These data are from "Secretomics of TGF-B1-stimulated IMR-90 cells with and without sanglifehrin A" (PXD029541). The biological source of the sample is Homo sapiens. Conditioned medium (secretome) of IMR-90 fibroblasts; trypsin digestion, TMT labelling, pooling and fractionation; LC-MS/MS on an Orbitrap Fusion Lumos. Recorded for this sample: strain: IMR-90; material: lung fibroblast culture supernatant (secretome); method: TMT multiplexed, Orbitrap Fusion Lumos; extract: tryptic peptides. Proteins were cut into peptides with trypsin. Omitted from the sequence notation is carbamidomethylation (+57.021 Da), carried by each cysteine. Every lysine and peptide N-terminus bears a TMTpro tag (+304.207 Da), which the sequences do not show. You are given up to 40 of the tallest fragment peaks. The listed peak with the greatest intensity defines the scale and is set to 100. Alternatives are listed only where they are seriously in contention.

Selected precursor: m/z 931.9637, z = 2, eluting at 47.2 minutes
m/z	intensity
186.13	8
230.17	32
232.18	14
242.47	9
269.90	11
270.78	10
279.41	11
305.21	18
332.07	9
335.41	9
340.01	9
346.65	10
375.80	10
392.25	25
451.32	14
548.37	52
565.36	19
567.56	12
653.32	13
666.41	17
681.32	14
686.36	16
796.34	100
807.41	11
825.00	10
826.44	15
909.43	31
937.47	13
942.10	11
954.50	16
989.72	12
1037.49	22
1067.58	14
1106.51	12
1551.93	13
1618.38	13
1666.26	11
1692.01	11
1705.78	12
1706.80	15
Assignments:
* 305.21 = tag ion
* 392.25 = b1
* 451.32 = y1
* 565.36 = y3
* 653.32 = a3
* 666.41 = y4
* 681.32 = b3
* 796.34 = b4
* 826.44 = y5
* 909.43 = b5
* 937.47 = y6-NH3
* 954.50 = y6
* 1037.49 = b6
* 1067.58 = y7
Best hit: SCEDIQCTGGK, secure, 99%
Mods: only the fixed ones
Elemental formula: C63[13C]14H129N17[15N]4O27S2
Calculated mass: 1861.9159 Da
Precursor error: -1.7 ppm
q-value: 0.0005
Protein: Follistatin (FST, P19883)
Organism: Homo sapiens
Observed mass: 1861.913 Da